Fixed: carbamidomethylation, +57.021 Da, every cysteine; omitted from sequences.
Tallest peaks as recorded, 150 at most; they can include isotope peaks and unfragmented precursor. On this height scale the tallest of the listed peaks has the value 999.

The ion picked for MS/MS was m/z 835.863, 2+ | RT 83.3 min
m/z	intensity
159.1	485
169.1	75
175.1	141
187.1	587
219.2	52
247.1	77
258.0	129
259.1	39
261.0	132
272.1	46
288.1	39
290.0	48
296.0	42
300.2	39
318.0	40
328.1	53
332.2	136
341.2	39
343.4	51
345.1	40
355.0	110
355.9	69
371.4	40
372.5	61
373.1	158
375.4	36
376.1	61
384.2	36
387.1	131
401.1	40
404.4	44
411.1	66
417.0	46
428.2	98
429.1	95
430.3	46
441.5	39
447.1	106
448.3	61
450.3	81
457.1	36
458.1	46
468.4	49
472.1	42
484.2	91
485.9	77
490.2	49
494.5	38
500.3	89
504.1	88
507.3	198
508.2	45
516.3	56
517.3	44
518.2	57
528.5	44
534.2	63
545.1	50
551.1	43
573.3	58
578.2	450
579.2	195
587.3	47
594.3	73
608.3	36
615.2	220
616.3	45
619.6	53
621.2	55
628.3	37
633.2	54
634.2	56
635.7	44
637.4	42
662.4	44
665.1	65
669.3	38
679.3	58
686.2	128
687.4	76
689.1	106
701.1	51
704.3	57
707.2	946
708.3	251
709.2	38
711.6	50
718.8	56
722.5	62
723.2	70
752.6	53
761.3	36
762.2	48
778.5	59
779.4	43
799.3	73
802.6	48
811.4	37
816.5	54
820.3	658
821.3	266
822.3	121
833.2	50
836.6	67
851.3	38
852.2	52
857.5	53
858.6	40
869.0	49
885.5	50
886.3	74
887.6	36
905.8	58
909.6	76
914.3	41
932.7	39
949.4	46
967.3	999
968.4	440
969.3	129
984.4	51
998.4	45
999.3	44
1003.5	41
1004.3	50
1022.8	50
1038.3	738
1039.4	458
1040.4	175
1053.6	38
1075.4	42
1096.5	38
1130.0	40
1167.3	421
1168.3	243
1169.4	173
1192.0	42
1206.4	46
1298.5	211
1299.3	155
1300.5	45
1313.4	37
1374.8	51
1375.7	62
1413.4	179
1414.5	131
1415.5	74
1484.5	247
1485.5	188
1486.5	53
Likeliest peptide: SVADMEAFIEAGCDR (99%)
PTMs: only the fixed ones
Molecular formula: C68H107N19O26S2
Monoisotopic mass: 1669.7076 Da
Bond coverage: 13 of 14
Protein's organism: Filifactor alocis
Measured neutral mass: 1669.711 Da
Fragment annotation:
  159.1 a2
  169.1 b2-H2O
  175.1 y1
  187.1 b2
  258.0 b3
  290.0 y2
  345.1 a4
  355.0 b4-H2O
  373.1 b4
  450.3 y3
  484.2 y8^2+
  504.1 b5
  507.3 y4
  508.2 y4 isotope
  578.2 y5
  579.2 y5 isotope
  615.2 b6-H2O
  616.3 b6-H2O isotope
  633.2 b6
  686.2 b7-H2O
  689.1 y6-H2O
  704.3 b7
  707.2 y6
  708.3 y6 isotope
  820.3 y7
  821.3 y7 isotope
  833.2 b8-H2O
  851.3 b8
  949.4 y8-H2O
  967.3 y8
  968.4 y8 isotope
  1038.3 y9
  1039.4 y9 isotope
  1075.4 b10-H2O
  1167.3 y10
  1168.3 y10 isotope
  1298.5 y11
  1299.3 y11 isotope
  1413.4 y12
  1414.5 y12 isotope
  1484.5 y13
  1485.5 y13 isotope

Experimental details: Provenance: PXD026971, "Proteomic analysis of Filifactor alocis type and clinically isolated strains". Source organism: Filifactor alocis. Experimental condition: material: cells; medium: fastidious anaerobe agar; time: 3 days; extract: tryptic digest (PreOmics iST). Protease used: trypsin. The peptide ions were fragmented by HCD; the mass spectrometer was Orbitrap Fusion. Fragments were measured at unit resolution, so match them within 0.5 m/z.